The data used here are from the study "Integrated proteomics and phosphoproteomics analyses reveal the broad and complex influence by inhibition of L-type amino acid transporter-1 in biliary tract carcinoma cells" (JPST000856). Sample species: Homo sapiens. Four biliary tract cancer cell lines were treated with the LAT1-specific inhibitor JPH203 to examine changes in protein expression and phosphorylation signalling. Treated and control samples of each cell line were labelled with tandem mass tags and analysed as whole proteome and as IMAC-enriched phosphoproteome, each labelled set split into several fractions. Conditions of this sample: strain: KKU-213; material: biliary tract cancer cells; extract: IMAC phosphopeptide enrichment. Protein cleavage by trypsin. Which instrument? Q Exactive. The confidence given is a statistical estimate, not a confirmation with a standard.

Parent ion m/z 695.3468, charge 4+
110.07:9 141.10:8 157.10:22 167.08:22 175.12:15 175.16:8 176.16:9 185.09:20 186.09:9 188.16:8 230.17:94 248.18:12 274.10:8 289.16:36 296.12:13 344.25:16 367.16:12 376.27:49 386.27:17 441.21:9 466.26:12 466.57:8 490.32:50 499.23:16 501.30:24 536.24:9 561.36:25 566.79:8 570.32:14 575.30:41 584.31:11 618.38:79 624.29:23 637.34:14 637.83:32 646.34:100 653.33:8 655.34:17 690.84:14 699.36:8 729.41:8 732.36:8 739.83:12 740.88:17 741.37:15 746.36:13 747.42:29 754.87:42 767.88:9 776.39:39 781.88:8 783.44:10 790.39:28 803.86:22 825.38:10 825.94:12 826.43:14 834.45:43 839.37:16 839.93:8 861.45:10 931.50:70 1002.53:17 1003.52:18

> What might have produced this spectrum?
[TMT6plex]-RDS[Phospho]GRPPGDSSGQAVAPSEGANK[TMT6plex] (confidence 98%)

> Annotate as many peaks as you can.
230.17: intact tag
618.38: y4+
931.50: y7+
490.32: y2+
376.27: y1+
834.45: y6+
754.87: b13-H3PO4++
575.30: b9-H3PO4++
747.42: y5+
790.39: b14-H3PO4++
561.36: y3+
501.30: b2+
624.29: b9++
157.10: int(PS-CO)
803.86: b13++
167.08: int(PS-H2O)
185.09: int(PS)
1002.53: y8+
386.27: b1+
839.37: b14++
690.84: precursor-H2O++++
570.32: b3-H3PO4+
739.83: b12++
367.16: int(PPGD)
466.26: y7++
783.44: b5-H3PO4+
441.21: b5++
186.09: int(GQ)
536.24: b13+++
729.41: y5-H2O+
839.93: b15-H3PO4++
274.10: int(SEG)

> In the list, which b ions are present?
b1, b2, b5, b9, b12, b13 and b14.

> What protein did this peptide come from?
Rho guanine nucleotide exchange factor 5 (ARHGEF5, Q12774), residues 1009 to 1031.

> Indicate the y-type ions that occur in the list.
y1, y2, y3, y4, y5, y6, y7 and y8.

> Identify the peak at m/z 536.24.
You are looking at b13+++ at m/z 536.24, which corresponds to the first 13 residues (RDSGRPPGDSSGQ), charge 3+.